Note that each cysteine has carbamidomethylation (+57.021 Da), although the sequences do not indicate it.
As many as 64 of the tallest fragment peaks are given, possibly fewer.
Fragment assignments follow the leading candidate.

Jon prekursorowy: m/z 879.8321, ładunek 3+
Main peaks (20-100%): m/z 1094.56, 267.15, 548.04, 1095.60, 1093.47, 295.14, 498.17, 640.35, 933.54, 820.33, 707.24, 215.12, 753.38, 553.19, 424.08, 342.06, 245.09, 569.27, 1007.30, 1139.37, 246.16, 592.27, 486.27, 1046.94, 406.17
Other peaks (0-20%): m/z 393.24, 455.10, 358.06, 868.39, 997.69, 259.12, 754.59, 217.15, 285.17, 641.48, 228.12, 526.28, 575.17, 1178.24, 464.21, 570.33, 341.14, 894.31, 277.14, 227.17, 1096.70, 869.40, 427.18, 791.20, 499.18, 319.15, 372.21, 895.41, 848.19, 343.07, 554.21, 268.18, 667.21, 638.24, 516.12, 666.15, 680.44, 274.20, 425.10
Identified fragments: b2 (215.12) | b5^2+ (267.15) | y5^2+ (285.17) | y4 (498.17) | y4 isotope (499.18) | b5-NH3 (516.12) | y10^2+ (548.04) | y5 (569.27) | y6 (640.35) | y6 isotope (641.48) | y7 (753.38) | y8 (868.39) | y10 (1094.56) | y10 isotope (1095.60)
Plausible peptides: {"TIFGNQNGLLKPFLPEDLAAPIIR": "fairly high, 90%"}
Modified residues: none
Chemical formula: C123H197N31O33
Explained intensity: 36%
Bond coverage: 8 of 23
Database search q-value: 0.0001
Protein match: Putative acetyl-CoA C-acetyltransferase YhfS (yhfS, O07618)
Location: 11-34
Precursor neutral mass: 2636.474 Da

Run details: Material from Bacillus subtilis subsp. subtilis NCIB 3610 = ATCC 6051 = DSM 10 was analysed. Conditions of this sample: strain: NCIB 3610; material: pellicle biofilm cells; time: 32 h. The peptides result from digestion with trypsin. Which fragmentation method? HCD. Expect fragment mass errors of up to 0.5 m/z.